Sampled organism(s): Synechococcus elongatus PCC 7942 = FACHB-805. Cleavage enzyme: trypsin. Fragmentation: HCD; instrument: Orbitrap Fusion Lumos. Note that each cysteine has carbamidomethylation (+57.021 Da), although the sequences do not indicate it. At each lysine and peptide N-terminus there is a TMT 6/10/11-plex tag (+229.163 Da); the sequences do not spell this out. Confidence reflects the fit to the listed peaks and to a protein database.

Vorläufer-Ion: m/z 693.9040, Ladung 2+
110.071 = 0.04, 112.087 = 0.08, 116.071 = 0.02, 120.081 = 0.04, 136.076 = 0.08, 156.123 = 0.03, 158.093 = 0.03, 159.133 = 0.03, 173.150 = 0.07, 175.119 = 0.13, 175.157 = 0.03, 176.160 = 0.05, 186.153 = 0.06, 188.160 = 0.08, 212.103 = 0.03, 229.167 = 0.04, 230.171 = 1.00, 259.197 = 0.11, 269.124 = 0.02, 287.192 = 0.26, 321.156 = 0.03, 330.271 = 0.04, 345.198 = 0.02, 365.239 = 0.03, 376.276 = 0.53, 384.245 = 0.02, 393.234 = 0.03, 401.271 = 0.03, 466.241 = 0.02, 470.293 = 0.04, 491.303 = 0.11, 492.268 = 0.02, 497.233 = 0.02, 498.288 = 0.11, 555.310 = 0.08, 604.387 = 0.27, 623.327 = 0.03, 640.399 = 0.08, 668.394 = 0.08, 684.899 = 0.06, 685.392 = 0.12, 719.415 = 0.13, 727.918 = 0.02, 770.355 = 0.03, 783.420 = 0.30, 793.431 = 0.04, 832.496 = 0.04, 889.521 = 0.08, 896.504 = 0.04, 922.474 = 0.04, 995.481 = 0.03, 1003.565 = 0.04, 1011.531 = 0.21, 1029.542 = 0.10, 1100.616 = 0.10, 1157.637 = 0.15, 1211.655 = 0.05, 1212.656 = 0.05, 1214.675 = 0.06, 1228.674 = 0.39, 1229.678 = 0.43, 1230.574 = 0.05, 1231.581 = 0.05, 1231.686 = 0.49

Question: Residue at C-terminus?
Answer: Lysine (K)

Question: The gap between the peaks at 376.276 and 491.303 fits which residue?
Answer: The spacing comes out at 115.027. That corresponds to aspartate (D), residue mass 115.027.

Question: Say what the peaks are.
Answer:
- y1, 376.276
- y2, 491.303
- y3, 604.387
- y4, 719.415
- y5, 832.496
- y6, 889.521
- y7, 1003.565
- y8, 1100.616
- b1, 287.192
- b2, 384.245
- b3, 498.288
- b4, 555.310
- b5, 668.394
- b6, 783.420
- b7, 896.504
- b8, 1011.531
- a1, 259.197
- a3, 470.293
- a5, 640.399
- precursor-H2O²⁺, 684.899
- precursor-NH3²⁺, 685.392
- int PNG, 269.124
- int PNGLD, 497.233
- cleaved tag, 230.171

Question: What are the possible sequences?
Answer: GPNGLDLDK
Conf.: 99%

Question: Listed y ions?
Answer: y1, y2, y3, y4, y5, y6, y7 and y8.

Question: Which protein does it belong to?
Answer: Photosystem II CP43 reaction center protein (psbC, P11004), residues 359 to 367; the same sequence is also encoded elsewhere (other genes: 1).

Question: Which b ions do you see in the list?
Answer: b1, b2, b3, b4, b5, b6, b7 and b8.

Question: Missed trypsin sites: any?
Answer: None were missed.